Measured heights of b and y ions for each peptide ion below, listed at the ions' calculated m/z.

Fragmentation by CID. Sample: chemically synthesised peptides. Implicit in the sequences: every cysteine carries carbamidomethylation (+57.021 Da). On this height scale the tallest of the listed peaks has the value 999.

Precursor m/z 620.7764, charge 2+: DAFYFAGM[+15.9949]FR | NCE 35
175.12 [15] [y1]
187.07 [23] [b2]
299.14 [5] [y5(2+)]
322.19 [259] [y2]
334.14 [471] [b3]
454.21 [72] [y7(2+)]
469.22 [227] [y3]
497.20 [419] [b4]
526.24 [757] [y4]
527.74 [387] [y8(2+)]
563.26 [59] [y9(2+)]
597.28 [845] [y5]
644.27 [375] [b5]
715.31 [427] [b6]
744.35 [999] [y6]
772.33 [73] [b7]
907.41 [567] [y7]
919.37 [151] [b8]
1054.48 [47] [y8]
1066.43 [106] [b9]

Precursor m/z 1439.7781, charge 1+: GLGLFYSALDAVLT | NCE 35
403.26 [2] [y4]
488.29 [13] [b5]
518.28 [2] [y5]
631.37 [4] [y6]
651.35 [18] [b6]
702.40 [8] [y7]
738.38 [17] [b7]
789.44 [7] [y8]
809.42 [22] [b8]
922.50 [80] [b9]
952.50 [7] [y9]
1037.53 [228] [b10]
1099.57 [4] [y10]
1108.57 [213] [b11]
1207.64 [999] [b12]
1212.65 [7] [y11]
1320.72 [904] [b13]
1382.76 [3] [y13]

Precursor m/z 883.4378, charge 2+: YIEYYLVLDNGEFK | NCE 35
277.15 [28] [b2]
294.18 [65] [y2]
406.20 [57] [b3]
423.22 [23] [y3]
461.24 [1] [y8(2+)]
480.25 [98] [y4]
569.26 [90] [b4]
594.29 [86] [y5]
599.31 [2] [y10(2+)]
709.32 [999] [y6]
732.32 [180] [b5]
745.36 [33] [y12(2+)]
822.40 [946] [y7]
845.41 [390] [b6]
921.47 [485] [y8]
944.48 [719] [b7]
1034.55 [362] [y9]
1057.56 [680] [b8]
1172.59 [38] [b9]
1197.61 [258] [y10]
1286.63 [98] [b10]
1343.65 [59] [b11]
1360.68 [125] [y11]
1472.69 [155] [b12]
1489.72 [100] [y12]
1602.81 [18] [y13]
1619.76 [61] [b13]

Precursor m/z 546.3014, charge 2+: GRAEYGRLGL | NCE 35
189.12 [94] [y2]
214.13 [177] [b2]
258.17 [9] [y5(2+)]
285.17 [64] [b3]
289.14 [1] [b5(2+)]
302.21 [43] [y3]
317.65 [6] [b6(2+)]
395.70 [714] [b7(2+)]
404.22 [11] [y7(2+)]
414.21 [553] [b4]
439.74 [4] [y8(2+)]
452.24 [84] [b8(2+)]
458.31 [80] [y4]
480.75 [181] [b9(2+)]
515.33 [397] [y5]
517.79 [61] [y9(2+)]
577.27 [156] [b5]
634.29 [141] [b6]
678.39 [999] [y6]
790.40 [30] [b7]
807.44 [297] [y7]
878.47 [767] [y8]
903.48 [5] [b8]
960.50 [12] [b9]
1034.57 [1] [y9]

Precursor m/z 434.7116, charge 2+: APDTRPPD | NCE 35
169.10 [45] [b2]
231.10 [8] [y2]
271.14 [1] [b5(2+)]
284.12 [39] [b3]
319.67 [2] [b6(2+)]
328.15 [78] [y3]
350.67 [21] [y6(2+)]
368.19 [18] [b7(2+)]
385.17 [11] [b4]
399.19 [999] [y7(2+)]
484.25 [39] [y4]
541.27 [76] [b5]
585.30 [73] [y5]
638.33 [4] [b6]
700.33 [288] [y6]
797.38 [15] [y7]

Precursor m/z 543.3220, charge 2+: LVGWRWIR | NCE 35
175.12 [474] [y1]
213.16 [168] [b2]
270.18 [60] [b3]
288.20 [72] [y2]
306.68 [2] [b5(2+)]
315.70 [26] [y4(2+)]
408.74 [120] [y5(2+)]
437.25 [241] [y6(2+)]
456.26 [134] [b4]
456.27 [134] [b7(2+)]
474.28 [404] [y3]
486.78 [204] [y7(2+)]
612.36 [241] [b5]
630.38 [58] [y4]
798.44 [252] [b6]
816.46 [36] [y5]
873.48 [144] [y6]
911.53 [999] [b7]
972.55 [10] [y7]

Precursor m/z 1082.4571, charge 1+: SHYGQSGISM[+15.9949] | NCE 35
366.17 [4] [y3]
388.16 [51] [b3]
423.19 [15] [y4]
445.18 [19] [b4]
510.22 [31] [y5]
573.24 [190] [b5]
638.28 [24] [y6]
660.27 [136] [b6]
695.30 [122] [y7]
717.30 [128] [b7]
830.38 [999] [b8]
858.37 [390] [y8]
917.41 [460] [b9]
995.43 [32] [y9]